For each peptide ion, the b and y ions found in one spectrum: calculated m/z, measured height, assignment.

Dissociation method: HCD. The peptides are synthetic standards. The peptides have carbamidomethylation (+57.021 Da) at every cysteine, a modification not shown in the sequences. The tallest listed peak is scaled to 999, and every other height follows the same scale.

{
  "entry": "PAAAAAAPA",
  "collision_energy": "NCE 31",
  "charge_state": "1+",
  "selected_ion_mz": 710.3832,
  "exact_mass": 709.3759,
  "peak_mz": [169.097, 187.108, 240.134, 258.145, 311.171, 382.208, 453.246, 524.283, 621.336],
  "I": [84, 111, 393, 22, 514, 575, 999, 450, 18],
  "label": ["b2", "y2", "b3", "y3", "b4", "b5", "b6", "b7", "b8"]
}

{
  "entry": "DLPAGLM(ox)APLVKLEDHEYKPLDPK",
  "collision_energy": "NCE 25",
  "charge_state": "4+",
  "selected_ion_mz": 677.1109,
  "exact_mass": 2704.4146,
  "peak_mz": [147.113, 229.118, 244.166, 326.171, 397.208, 454.230, 563.798, 569.329, 641.019, 713.710, 714.349, 745.389, 751.405, 770.412, 794.091, 821.426, 826.442, 1069.054, 1117.580],
  "I": [34, 200, 827, 50, 36, 12, 46, 16, 16, 37, 15, 999, 42, 131, 88, 58, 744, 16, 63],
  "label": ["y1", "b2", "y2", "b3", "b4", "b5", "y9++", "y5", "y16+++", "y18+++", "b7", "b20+++", "y19+++", "y20+++", "y21+++", "b22+++", "y22+++", "b19++", "b20++"]
}

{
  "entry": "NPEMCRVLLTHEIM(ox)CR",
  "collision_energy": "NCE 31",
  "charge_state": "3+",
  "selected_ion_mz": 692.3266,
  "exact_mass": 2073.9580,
  "peak_mz": [175.119, 212.103, 341.146, 394.663, 431.189, 444.197, 481.713, 500.739, 595.269, 724.312, 740.855, 802.397, 861.371, 867.917, 932.438, 962.418, 1000.470, 1113.554, 1214.602],
  "I": [530, 490, 176, 178, 999, 274, 652, 256, 551, 974, 200, 488, 759, 882, 459, 249, 210, 535, 278],
  "label": ["y1", "b2", "b3", "b6++", "y6++", "b7++", "y7++", "b8++", "y4", "y5", "b12++", "y12++", "y6", "y13++", "y14++", "y7", "b8", "b9", "b10"]
}

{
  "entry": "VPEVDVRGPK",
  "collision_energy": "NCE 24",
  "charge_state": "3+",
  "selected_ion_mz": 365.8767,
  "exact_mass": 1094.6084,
  "peak_mz": [147.113, 197.128, 244.166, 278.682, 301.187, 326.171, 336.195, 385.730, 425.239, 426.732, 450.251, 457.288, 498.777, 540.266, 556.357, 671.383, 770.452, 899.495],
  "I": [10, 20, 8, 595, 13, 36, 9, 56, 2, 4, 142, 12, 999, 50, 60, 71, 105, 48],
  "label": ["y1", "b2", "y2", "y5++", "y3", "b3", "y6++", "y7++", "b4", "b8++", "y8++", "y4", "y9++", "b5", "y5", "y6", "y7", "y8"]
}

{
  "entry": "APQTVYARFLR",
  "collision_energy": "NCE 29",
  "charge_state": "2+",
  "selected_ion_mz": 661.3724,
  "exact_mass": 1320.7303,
  "peak_mz": [169.097, 175.119, 297.156, 435.271, 497.272, 625.854, 825.473, 887.473, 924.541, 1025.589, 1034.542, 1147.626, 1153.648],
  "I": [106, 999, 63, 93, 104, 924, 226, 82, 65, 79, 64, 709, 109],
  "label": ["b2", "y1", "b3", "y3", "b5", "y10++", "y6", "b8", "y7", "y8", "b9", "b10", "y9"]
}